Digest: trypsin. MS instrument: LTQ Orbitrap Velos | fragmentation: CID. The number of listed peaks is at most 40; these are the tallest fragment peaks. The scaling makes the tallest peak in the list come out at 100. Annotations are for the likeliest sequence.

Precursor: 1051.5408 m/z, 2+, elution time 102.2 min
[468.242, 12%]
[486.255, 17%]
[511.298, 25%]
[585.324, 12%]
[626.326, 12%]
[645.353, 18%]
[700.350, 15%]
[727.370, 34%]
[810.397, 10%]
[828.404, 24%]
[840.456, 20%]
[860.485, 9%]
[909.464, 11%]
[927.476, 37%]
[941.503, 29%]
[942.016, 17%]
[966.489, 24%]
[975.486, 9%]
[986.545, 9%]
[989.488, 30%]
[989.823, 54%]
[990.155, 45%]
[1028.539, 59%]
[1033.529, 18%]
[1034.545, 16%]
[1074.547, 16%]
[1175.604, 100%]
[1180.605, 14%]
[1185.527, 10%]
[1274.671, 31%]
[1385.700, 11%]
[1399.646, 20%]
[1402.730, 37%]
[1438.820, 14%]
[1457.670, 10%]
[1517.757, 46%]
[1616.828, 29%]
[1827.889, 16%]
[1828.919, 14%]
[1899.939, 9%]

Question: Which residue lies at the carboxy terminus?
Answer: Residue: glycine (G).

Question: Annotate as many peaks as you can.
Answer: 511.298 = y5, 626.326 = y6 +D, 727.370 = y7 +T, 840.456 = y8 +I, 941.503 = y9 +T, 1028.539 = y10 +S, 1175.604 = y11 +F, 1274.671 = y12 +V, 1402.730 = y13 +Q, 1517.757 = y14 +D, 1616.828 = y15 +V, 966.489 = y18++ +SEV, 486.255 = b5, 585.324 = b6 +V, 700.350 = b7 +D, 828.404 = b8 +Q, 927.476 = b9 +V, 1074.547 = b10 +F, 1385.700 = y13-NH3, 468.242 = b5-H2O, 810.397 = b8-H2O, 909.464 = b9-H2O

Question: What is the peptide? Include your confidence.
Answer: AVSEVVDQVFSTITDHVAKG
Posterior probability: 99%

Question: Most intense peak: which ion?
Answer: Ion y11 is the peak at m/z 1175.604: the last 11 residues (FSTITDHVAKG), charge 1+.